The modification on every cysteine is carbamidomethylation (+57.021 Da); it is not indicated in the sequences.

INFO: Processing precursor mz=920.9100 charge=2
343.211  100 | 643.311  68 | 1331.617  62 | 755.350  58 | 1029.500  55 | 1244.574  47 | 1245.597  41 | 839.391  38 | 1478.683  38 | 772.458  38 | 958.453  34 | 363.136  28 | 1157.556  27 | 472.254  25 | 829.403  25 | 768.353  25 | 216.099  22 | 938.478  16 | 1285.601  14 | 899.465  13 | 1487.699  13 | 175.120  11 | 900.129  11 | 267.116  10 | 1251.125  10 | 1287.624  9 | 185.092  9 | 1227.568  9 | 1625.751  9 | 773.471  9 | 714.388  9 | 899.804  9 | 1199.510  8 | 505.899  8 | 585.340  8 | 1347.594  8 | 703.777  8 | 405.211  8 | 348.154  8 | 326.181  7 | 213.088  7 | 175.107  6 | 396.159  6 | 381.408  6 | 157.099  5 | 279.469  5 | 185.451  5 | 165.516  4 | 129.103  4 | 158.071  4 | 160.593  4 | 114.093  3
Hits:
  NTM[+15.9949]FSSQAEDELEPAR 99%
Calculated mass: 1839.7945 Da
Mass error: +5.9 ppm
Share of listed intensity explained: 50%
Bonds covered: 13 of 15
Protein match: Protein MCM10 homolog (MCM10, Q7L590)
Organism: Homo sapiens
Residues the ladder does not order: N1-T2, P14-A15
Ion assignments: y1 = 175.120, y3 = 343.211, y4 = 472.254, y5 = 585.340, y6 = 714.388, y7 = 829.403, y8 = 958.453, y9 = 1029.500, y10 = 1157.556, y11 = 1244.574, y12 = 1331.617, y13 = 1478.683, b2 = 216.099, b3 = 363.136, y3-NH3 = 326.181, y11-NH3 = 1227.568, int. TM[+15.9949]F = 396.159

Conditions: The sample was sourced from Homo sapiens. Digest: trypsin. The data were collected using HCD fragmentation.